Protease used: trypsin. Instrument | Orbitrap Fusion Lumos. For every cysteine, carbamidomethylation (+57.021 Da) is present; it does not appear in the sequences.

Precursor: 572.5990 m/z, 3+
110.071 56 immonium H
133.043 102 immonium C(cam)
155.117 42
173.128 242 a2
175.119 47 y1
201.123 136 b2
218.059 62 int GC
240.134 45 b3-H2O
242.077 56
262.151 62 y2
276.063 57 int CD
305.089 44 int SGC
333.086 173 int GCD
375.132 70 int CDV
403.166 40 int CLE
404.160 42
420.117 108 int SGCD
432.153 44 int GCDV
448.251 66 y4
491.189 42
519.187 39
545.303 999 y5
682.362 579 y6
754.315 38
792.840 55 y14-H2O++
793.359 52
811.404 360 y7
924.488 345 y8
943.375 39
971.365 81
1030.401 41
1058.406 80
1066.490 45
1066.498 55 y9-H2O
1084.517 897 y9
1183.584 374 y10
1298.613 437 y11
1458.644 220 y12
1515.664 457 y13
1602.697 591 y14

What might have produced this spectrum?
LSGCDVCLEHPSVSR
Confidence: very high, 99%

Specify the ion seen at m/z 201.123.
Peak at m/z 201.123, assigned b2: the first 2 residues (LS), charge 1+.

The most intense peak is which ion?
m/z 545.303 corresponds to y5, i.e. the last 5 residues (PSVSR), charge 1+.

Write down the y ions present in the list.
y1, y2, y4, y5, y6, y7, y8, y9, y10, y11, y12, y13 and y14.

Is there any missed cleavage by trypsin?
There are none.